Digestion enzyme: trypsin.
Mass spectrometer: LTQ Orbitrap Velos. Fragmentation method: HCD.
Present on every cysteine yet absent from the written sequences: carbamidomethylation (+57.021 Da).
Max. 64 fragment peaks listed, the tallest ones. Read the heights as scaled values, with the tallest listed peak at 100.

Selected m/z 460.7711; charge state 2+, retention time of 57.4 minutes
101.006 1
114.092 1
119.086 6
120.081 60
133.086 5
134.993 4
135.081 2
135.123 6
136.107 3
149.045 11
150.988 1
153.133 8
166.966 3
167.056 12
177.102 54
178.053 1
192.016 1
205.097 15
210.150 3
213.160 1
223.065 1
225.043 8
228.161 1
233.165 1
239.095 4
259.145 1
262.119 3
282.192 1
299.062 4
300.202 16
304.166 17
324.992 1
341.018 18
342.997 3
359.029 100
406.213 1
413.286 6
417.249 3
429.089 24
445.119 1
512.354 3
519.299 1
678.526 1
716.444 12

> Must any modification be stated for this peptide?
Yes, list a heavy SILAC label on K8.

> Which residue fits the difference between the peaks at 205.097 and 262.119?
The difference is 57.022, which corresponds to glycine (G), residue mass 57.021.

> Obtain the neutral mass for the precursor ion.
A neutral mass of 919.528 Da follows from (m/z − 1.00728) × 2.

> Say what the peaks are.
120.08 [imm. F], 135.12 [y1-H2O], 136.11 [y1-NH3], 153.13 [y1], 177.10 [a2], 205.10 [b2], 213.16 [VL internal], 262.12 [b3], 282.19 [y2-H2O], 300.20 [y2], 304.17 [GFV internal], 413.29 [y3], 417.25 [GFVL internal], 512.35 [y4], 716.44 [y6]

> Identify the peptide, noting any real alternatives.
  GFGFVLFK[Label:13C(6)] (confidence 99%)

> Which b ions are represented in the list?
b2 and b3.

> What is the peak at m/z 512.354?
Ion: y4. m/z: 512.354. Corresponds to the last 4 residues (VLFK), charge 1+.

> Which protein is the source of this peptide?
Heterogeneous nuclear ribonucleoprotein D-like (Hnrnpdl, Q9Z130), residues 71 to 78; number of other genes with the same peptide: 2.

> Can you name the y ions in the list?
y1, y2, y3, y4 and y6.